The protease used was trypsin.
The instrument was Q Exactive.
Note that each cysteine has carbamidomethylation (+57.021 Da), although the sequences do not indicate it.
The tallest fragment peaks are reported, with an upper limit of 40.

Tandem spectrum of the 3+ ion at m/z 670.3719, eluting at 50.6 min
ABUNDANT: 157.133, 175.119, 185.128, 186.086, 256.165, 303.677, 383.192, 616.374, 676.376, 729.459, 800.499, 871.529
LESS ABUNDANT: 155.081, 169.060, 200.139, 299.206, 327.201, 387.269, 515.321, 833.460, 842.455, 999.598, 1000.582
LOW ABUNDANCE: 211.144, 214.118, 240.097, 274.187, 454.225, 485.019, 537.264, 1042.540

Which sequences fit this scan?
* IAAAPGLDATEQAAITQLVR (prob. 99%)

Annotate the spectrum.
175.12 = y1 | 274.19 = y2 | 387.27 = y3 | 515.32 = y4 | 616.37 = y5 | 729.46 = y6 | 800.50 = y7 | 871.53 = y8 | 999.60 = y9 | 185.13 = b2 | 256.17 = b3 | 327.20 = b4 | 157.13 = a2 | 299.21 = a4 | 155.08 = int. PG | 214.12 = int. AAA | 383.19 = int. PGLD | 454.23 = int. PGLDA